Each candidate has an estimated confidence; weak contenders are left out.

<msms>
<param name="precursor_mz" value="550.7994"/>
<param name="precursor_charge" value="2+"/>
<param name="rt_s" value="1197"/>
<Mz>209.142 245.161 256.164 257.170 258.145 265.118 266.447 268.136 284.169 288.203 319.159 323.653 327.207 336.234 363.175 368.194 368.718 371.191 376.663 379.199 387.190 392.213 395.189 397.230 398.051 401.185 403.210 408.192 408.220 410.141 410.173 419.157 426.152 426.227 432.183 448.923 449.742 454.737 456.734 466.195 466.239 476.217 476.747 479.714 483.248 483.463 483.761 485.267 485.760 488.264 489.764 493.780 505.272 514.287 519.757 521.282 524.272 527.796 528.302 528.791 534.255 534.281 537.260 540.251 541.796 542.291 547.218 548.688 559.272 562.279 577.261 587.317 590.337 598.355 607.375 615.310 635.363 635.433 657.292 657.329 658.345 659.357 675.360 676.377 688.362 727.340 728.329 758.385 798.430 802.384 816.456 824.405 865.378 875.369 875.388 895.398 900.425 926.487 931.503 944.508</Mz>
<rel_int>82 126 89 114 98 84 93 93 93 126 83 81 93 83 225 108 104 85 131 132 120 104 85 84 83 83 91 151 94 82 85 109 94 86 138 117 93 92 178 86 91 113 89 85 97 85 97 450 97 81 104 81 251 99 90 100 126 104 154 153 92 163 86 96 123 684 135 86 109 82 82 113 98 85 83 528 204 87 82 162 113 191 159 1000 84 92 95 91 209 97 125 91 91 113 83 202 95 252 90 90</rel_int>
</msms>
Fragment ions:
m/z 466.24: y3
m/z 676.38: y5
m/z 493.78: y8^2
m/z 635.36: b6
m/z 798.43: b7
m/z 926.49: b8
m/z 659.36: y5-NH3
m/z 485.27: y8-NH3^2
m/z 454.74: b8-H2O^2
m/z 541.80: precursor-H2O^2
m/z 542.29: precursor-NH3^2
Likeliest peptide: [Carbamidomethyl]-GPGRPLYQR (0.80)
Measured neutral mass: 1099.584 Da

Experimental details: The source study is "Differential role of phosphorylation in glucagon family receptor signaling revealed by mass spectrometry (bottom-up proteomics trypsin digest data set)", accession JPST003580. Derived from Homo sapiens. Digestion protease: trypsin.